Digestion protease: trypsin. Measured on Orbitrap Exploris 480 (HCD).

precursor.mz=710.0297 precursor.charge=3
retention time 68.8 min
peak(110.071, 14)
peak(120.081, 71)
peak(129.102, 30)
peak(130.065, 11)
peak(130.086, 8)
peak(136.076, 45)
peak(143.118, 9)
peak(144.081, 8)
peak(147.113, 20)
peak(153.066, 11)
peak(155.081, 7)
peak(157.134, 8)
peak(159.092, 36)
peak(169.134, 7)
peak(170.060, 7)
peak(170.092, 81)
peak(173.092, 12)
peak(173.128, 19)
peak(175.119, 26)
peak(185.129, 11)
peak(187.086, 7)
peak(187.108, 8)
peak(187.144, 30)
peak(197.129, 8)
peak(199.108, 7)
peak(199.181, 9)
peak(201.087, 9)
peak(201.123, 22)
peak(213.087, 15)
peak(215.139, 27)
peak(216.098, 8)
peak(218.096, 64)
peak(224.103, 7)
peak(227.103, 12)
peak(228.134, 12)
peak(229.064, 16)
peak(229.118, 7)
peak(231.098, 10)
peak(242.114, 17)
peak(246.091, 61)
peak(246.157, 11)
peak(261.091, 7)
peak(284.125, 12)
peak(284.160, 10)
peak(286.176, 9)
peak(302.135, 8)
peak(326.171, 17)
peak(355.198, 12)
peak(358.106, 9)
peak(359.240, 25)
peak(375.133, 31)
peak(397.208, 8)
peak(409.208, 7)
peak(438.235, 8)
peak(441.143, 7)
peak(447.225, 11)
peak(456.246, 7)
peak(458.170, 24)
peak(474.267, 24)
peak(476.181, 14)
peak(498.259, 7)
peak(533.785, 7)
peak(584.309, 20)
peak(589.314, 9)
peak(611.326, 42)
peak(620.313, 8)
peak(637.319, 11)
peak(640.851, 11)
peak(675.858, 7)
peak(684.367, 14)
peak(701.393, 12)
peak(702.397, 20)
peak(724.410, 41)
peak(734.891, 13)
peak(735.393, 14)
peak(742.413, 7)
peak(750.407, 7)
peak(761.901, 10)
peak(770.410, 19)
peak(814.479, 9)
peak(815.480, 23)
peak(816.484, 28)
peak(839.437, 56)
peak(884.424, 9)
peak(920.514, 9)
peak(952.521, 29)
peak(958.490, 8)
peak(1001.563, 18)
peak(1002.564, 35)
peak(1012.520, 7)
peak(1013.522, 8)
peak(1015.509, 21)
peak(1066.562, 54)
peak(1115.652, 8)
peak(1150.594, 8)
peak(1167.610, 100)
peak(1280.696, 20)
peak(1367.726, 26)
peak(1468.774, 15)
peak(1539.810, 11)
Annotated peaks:
m/z 110.071: imm H
m/z 155.081: int(AT-H2O)
m/z 157.134: int(IA-CO)
m/z 173.092: int(AT)
m/z 173.128: int(SI-CO)
m/z 175.119: y1
m/z 185.129: int(IA)
m/z 187.144: int(TI-CO)
m/z 197.129: int(TI-H2O)
m/z 201.123: int(SI)
m/z 213.087: int(ET-H2O)
m/z 215.139: int(TI)
m/z 216.098: int(TN)
m/z 218.096: a2
m/z 228.134: int(NL)
m/z 229.064: b2-NH3
m/z 229.118: int(LD)
m/z 231.098: int(ET)
m/z 246.091: b2
m/z 246.157: y2
m/z 261.091: int(ME)
m/z 286.176: int(TIA)
m/z 358.106: b3-NH3
m/z 359.240: y3
m/z 375.133: b3
m/z 456.246: int(NLDI)
m/z 458.170: b4-H2O
m/z 474.267: y4
m/z 476.181: b4
m/z 533.785: y9²⁺
m/z 584.309: y10²⁺
m/z 611.326: y5
m/z 640.851: y11²⁺
m/z 675.858: y12-NH3²⁺
m/z 684.367: y12²⁺
m/z 724.410: y6
m/z 734.891: y13²⁺
m/z 735.393: y13²⁺ isotope
m/z 761.901: y14-NH3²⁺
m/z 770.410: y14²⁺
m/z 839.437: y7
m/z 952.521: y8
m/z 1066.562: y9
m/z 1150.594: y10-NH3
m/z 1167.610: y10
m/z 1280.696: y11
m/z 1367.726: y12
m/z 1468.774: y13
m/z 1539.810: y14
Interpretation: NMETIATSITNLDIHDIAR [confident]
Molecular formula: C89H150N26O32S
Theoretical neutral mass: 2127.0630 Da
Error: +2.0 ppm
Bonds covered: 17 of 18
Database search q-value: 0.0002